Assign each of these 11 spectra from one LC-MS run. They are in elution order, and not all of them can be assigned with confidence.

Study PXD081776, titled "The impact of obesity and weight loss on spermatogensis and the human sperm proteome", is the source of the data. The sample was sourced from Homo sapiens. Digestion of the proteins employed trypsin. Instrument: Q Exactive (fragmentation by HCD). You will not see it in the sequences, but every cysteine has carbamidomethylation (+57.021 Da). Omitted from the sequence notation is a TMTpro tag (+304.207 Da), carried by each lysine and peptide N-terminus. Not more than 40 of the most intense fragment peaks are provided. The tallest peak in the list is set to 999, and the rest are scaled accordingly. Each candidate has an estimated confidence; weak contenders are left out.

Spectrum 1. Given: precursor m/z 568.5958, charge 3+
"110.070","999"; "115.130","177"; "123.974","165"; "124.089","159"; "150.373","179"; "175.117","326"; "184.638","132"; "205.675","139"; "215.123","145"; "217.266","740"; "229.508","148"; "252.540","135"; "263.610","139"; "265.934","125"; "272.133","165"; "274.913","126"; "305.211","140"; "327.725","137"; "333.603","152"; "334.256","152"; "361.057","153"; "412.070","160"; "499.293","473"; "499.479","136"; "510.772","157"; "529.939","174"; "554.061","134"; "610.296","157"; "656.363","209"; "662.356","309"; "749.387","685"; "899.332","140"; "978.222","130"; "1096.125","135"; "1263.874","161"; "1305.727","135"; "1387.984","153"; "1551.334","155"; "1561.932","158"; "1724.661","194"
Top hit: M[Oxidation]AS[Phospho]QHSYPLNR
Conf.: 85%
Alternative assignments: M[Oxidation]ASQHS[Phospho]YPLNR (5%)
The site of the modification is ambiguous.
Matched peaks (first sequence): Imm-H = 110.070, y1 = 175.117, y2-NH3 = 272.133, y4 = 499.293, y5 = 662.356, y6 = 749.387

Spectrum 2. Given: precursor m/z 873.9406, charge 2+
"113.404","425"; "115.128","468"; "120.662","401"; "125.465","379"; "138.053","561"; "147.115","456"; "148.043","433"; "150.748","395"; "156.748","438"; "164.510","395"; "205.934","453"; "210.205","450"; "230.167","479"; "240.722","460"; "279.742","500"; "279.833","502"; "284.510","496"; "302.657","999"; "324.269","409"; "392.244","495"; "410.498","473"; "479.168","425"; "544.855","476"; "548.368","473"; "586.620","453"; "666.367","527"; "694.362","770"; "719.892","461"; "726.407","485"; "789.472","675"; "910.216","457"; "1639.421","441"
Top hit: SSSQPS[Phospho]PSGPK
Conf.: 85%
Matched peaks: b1 = 392.244, y2 = 548.368, b4 = 694.362, y5 = 789.472

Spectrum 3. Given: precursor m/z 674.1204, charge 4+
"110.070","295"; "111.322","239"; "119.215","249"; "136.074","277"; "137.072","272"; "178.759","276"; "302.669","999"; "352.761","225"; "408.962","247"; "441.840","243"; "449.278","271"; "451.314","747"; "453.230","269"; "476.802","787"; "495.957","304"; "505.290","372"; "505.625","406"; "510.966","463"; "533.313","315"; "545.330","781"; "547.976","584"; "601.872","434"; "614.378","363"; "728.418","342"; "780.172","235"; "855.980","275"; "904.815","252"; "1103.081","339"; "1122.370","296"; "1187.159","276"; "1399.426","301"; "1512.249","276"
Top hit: SKQHLGGS[Phospho]QQLLNYK
Conf.: 90%
Matched peaks: Imm-H = 110.070, Imm-Y = 136.074, y1 = 451.314, b3++ = 476.802, y6-NH3++ = 533.313, b4++ = 545.330, b5++ = 601.872, y2 = 614.378, y3 = 728.418

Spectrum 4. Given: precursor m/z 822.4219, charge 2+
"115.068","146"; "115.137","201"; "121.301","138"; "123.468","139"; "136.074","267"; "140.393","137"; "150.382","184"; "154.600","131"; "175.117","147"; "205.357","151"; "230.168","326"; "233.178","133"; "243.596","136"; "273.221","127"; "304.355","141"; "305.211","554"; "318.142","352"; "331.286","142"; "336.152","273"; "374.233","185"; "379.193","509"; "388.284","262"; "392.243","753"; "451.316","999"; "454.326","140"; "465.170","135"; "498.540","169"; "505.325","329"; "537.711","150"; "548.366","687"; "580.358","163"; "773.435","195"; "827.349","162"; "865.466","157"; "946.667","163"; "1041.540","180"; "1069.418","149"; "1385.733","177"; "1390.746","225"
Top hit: SIYS[Phospho]QTEK
Conf.: 85%
Alternative assignments: SIYSQT[Phospho]EK (10%)
The site of the modification is ambiguous.
Matched peaks (first sequence): Imm-Y = 136.074, b1 = 392.243, y1 = 451.316, b2 = 505.325, y2 = 580.358, p-H3PO4++ = 773.435, b5-H3PO4 = 865.466, y6-H3PO4 = 1041.540

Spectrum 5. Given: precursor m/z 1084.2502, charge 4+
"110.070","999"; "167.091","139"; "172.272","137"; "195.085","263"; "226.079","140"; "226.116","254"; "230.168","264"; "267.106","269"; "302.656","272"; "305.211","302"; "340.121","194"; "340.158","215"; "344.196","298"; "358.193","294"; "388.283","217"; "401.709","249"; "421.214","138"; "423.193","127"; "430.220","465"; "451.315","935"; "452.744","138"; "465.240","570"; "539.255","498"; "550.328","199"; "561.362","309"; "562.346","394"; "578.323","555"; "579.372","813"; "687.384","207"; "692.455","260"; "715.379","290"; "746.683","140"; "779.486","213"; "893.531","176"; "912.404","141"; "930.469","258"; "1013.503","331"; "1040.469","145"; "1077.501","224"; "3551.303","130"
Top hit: CIHSGAM[Oxidation]PQNYQDSLGHEVIVNNQCS[Phospho]TNSLQK
Conf.: 50%
Alternative assignments: CIHSGAM[Oxidation]PQNYQDSLGHEVIVNNQCST[Phospho]NSLQK (30%); CIHSGAM[Oxidation]PQNYQDS[Phospho]LGHEVIVNNQCSTNSLQK (5%)
The site of the modification is ambiguous.
Matched peaks (first sequence): Imm-H = 110.070, internal-GH-CO = 167.091, internal-GH = 195.085, internal-PQ = 226.116, internal-HE = 267.106, cleaved tag = 305.211, internal-PQN = 340.158, b3++ = 358.193, b4++ = 401.709, b5-H2O++ = 421.214, internal-GHEV = 423.193, b5++ = 430.220, y1 = 451.315, b1 = 465.240, b7++ = 539.255, a2 = 550.328, y2-H2O = 561.362, y2-NH3 = 562.346, b2 = 578.323, y2 = 579.372, a3 = 687.384, y3 = 692.455, b3 = 715.379, y4 = 779.486, y5 = 893.531, b6 = 930.469, b7-CH4SO = 1013.503, b16++ = 1040.469, b7 = 1077.501

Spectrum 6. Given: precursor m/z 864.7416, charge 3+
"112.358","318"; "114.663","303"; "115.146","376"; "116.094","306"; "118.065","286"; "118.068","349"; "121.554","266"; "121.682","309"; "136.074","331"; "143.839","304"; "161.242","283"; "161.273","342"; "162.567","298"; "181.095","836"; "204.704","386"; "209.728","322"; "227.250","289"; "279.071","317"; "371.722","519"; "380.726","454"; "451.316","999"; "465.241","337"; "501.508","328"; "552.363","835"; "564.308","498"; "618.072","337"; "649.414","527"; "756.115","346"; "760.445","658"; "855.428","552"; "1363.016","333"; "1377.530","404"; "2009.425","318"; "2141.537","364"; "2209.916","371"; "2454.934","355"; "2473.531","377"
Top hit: CVYQSLYM[Oxidation]GNEPT[Phospho]PTK
Conf.: 55%
Alternative assignments: CVYQS[Phospho]LYM[Oxidation]GNEPTPTK (20%); CVYQSLY[Phospho]M[Oxidation]GNEPTPTK (10%)
The site of the modification is ambiguous.
Matched peaks (first sequence): Imm-Y = 136.074, y1 = 451.316, b1 = 465.241, y2 = 552.363, b2 = 564.308, y3 = 649.414, b4 = 855.428

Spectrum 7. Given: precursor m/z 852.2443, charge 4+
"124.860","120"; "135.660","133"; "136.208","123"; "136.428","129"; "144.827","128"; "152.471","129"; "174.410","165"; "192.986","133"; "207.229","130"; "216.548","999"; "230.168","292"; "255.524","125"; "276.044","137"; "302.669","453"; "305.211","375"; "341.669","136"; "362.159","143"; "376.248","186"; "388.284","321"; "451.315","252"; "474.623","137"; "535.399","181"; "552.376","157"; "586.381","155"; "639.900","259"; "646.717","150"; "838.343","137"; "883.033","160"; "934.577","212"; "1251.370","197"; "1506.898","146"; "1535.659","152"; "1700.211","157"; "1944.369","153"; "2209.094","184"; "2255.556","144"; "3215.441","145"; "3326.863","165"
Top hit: APLKPYPVS[Phospho]PSDKVLIQEK
Conf.: 85%
Matched peaks: cleaved tag = 305.211, b1 = 376.248, y1 = 451.315, b3 = 586.381, b6++ = 639.900, y10++ = 883.033, y5 = 934.577

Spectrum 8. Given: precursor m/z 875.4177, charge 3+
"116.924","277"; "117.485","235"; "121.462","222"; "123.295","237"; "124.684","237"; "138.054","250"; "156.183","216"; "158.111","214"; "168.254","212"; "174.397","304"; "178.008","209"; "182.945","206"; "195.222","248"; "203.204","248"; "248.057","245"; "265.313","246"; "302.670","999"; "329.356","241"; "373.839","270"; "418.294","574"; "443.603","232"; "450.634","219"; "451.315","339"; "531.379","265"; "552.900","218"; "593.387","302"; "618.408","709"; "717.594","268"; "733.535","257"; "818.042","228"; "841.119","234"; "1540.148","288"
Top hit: LLSPQM[Oxidation]SGEEEDS[Phospho]DLAAK
Conf.: 55%
Alternative assignments: LLSPQM[Oxidation]S[Phospho]GEEEDSDLAAK (35%)
The site of the modification is ambiguous.
Matched peaks (first sequence): b1 = 418.294, y1 = 451.315, b2 = 531.379, y3 = 593.387, b3 = 618.408

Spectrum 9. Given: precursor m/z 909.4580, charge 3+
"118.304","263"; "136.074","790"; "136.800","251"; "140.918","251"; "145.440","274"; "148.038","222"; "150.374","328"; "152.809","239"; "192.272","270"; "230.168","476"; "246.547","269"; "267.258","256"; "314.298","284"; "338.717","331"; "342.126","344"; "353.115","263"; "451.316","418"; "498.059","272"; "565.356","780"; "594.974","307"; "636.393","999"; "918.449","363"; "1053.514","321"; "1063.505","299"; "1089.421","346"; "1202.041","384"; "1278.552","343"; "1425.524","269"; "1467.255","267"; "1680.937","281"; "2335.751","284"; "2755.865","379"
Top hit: QGGS[Phospho]QSSYVLQTEELVANK
Conf.: 30%
Alternative assignments: QGGSQS[Phospho]SYVLQTEELVANK (25%); QGGSQSS[Phospho]YVLQTEELVANK (20%); QGGSQSSY[Phospho]VLQTEELVANK (15%)
The site of the modification is ambiguous.
Matched peaks (first sequence): Imm-Y = 136.074, y1 = 451.316, y2 = 565.356, y3 = 636.393, b7-H3PO4 = 918.449, b9 = 1278.552

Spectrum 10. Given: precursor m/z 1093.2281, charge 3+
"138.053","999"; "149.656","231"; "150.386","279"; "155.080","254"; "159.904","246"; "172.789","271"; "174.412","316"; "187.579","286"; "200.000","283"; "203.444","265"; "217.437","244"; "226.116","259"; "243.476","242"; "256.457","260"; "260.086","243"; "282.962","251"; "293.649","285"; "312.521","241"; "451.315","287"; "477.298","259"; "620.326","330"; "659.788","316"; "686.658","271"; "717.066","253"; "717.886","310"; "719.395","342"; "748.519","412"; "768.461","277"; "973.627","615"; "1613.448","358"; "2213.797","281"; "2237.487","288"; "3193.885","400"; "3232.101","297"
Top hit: GSGGGVPGGSETGGLGGPGT[Phospho]PGGGLPQLALK
Conf.: 35%
Alternative assignments: GSGGGVPGGS[Phospho]ETGGLGGPGTPGGGLPQLALK (20%); GSGGGVPGGSET[Phospho]GGLGGPGTPGGGLPQLALK (5%)
The site of the modification is ambiguous.
Matched peaks (first sequence): y1 = 451.315, b5 = 620.326, b6 = 719.395, y4 = 748.519, y6 = 973.627

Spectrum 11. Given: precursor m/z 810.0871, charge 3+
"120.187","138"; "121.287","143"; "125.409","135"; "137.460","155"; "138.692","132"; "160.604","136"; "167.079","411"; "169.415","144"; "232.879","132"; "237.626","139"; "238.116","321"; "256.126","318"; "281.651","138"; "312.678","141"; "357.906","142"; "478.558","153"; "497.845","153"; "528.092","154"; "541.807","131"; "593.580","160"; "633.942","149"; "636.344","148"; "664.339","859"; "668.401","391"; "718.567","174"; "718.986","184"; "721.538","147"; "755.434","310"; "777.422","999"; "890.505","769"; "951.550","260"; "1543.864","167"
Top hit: ETELLPSAAVM[Oxidation]ISPS[Phospho]LITR
Conf.: 60%
Alternative assignments: ETELLPSAAVM[Oxidation]ISPSLIT[Phospho]R (25%)
The site of the modification is ambiguous.
Matched peaks (first sequence): a3 = 636.344, b3 = 664.339, y6-H3PO4 = 668.401, y7-H3PO4 = 755.434, b4 = 777.422, b5 = 890.505